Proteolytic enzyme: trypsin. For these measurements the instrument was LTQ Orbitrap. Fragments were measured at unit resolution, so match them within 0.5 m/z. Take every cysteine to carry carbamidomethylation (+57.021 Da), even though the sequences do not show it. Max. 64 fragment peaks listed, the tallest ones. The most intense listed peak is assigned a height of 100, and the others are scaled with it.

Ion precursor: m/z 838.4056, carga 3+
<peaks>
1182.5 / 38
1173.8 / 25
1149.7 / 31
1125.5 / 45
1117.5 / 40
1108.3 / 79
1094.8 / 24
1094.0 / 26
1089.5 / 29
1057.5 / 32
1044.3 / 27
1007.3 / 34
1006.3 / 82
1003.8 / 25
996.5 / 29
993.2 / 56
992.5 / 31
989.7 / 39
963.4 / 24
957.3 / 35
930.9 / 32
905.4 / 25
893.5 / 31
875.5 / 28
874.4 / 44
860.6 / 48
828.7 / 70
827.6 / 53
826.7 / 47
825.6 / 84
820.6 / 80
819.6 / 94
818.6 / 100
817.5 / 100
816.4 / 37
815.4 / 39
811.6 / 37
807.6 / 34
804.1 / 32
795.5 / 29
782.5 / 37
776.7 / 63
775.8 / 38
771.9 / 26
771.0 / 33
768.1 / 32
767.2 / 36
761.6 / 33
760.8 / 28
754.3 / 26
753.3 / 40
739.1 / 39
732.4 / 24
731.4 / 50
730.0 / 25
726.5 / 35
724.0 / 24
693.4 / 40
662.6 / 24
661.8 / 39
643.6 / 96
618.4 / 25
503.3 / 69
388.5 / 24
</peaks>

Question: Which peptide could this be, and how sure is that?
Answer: GEITEAEYDKFIEKEIDDNVR [99%]

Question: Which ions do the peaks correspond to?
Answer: 1006.3 (b17++), 503.3 (y4+), 776.7 (y19+++), 827.6 (b14++), 731.4 (y6+), 860.6 (y7+), 753.3 (y12++), 1117.5 (y9+), 957.3 (y15++), 1057.5 (y17++), 893.5 (b8+), 992.5 (y16++), 618.4 (y5+), 732.4 (y6+ isotope), 388.5 (y3+)

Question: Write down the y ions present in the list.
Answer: y3, y4, y5, y6, y7, y9, y12, y15, y16, y17 and y19.

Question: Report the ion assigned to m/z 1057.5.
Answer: The annotation at m/z 1057.5 is y17++, which stands for the last 17 residues (EAEYDKFIEKEIDDNVR), charge 2+.